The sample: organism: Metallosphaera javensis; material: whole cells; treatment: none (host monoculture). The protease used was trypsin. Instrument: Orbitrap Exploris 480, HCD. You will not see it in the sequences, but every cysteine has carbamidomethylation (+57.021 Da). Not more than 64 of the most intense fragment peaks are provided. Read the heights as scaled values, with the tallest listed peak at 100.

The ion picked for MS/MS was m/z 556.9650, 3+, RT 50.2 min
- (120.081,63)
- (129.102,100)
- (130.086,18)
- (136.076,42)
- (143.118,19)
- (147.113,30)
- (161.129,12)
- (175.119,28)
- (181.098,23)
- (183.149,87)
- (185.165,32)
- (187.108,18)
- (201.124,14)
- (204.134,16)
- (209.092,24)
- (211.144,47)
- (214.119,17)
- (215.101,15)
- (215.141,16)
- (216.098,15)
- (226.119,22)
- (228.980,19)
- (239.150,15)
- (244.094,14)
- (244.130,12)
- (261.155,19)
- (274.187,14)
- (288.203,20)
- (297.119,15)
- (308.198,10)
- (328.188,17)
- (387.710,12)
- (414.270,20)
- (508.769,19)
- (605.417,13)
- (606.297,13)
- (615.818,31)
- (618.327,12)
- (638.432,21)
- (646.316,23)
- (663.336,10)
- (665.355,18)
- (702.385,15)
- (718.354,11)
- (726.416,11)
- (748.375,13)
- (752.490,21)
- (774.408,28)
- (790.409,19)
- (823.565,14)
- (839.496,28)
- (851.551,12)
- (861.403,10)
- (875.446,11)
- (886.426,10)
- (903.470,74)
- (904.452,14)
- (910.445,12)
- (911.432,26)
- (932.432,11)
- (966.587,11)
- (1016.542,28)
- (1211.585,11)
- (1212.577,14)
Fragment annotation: 175.119: y1, 288.203: y2, 646.316: y5, 774.408: y6, 387.710: y6^2+, 1016.542: y8, 508.769: y8^2+, 615.818: y10^2+, 665.355: y11^2+, 886.426: y7-17, 209.092: b2-18, 328.188: internal-LVD
First choice: EPLVDVIEKNDEIR, probability 0.99
Modifications: none
Elemental formula: C72H121N19O26
Error: +0.1 ppm
Bond coverage: 7 of 13
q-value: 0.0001
Measured neutral mass: 1667.873 Da